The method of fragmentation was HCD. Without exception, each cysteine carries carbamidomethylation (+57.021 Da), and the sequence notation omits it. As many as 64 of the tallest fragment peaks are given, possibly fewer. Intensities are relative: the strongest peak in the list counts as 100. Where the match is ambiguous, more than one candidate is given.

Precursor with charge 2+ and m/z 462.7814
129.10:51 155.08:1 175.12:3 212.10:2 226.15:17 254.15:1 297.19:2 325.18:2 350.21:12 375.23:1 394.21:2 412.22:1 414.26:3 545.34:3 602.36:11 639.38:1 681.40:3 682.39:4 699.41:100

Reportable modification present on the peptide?
None.

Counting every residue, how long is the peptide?
9 amino acid residues.

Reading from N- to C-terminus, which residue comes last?
Arginine (R)

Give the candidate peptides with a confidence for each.
* PKPGGLSLR - secure, 99%

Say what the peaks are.
m/z 155.08: internal PG
m/z 175.12: y1
m/z 212.10: internal PGG
m/z 226.15: b2
m/z 325.18: internal PGGL
m/z 350.21: y7++
m/z 375.23: y3
m/z 412.22: internal PGGLS
m/z 414.26: y8++
m/z 545.34: y5
m/z 602.36: y6
m/z 681.40: y7-H2O
m/z 682.39: y7-NH3
m/z 699.41: y7

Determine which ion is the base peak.
The peak at m/z 699.41 is y7: the last 7 residues (PGGLSLR), charge 1+.

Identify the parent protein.
Carbohydrate sulfotransferase 14 (CHST14, Q8NCH0), residues 88 to 96.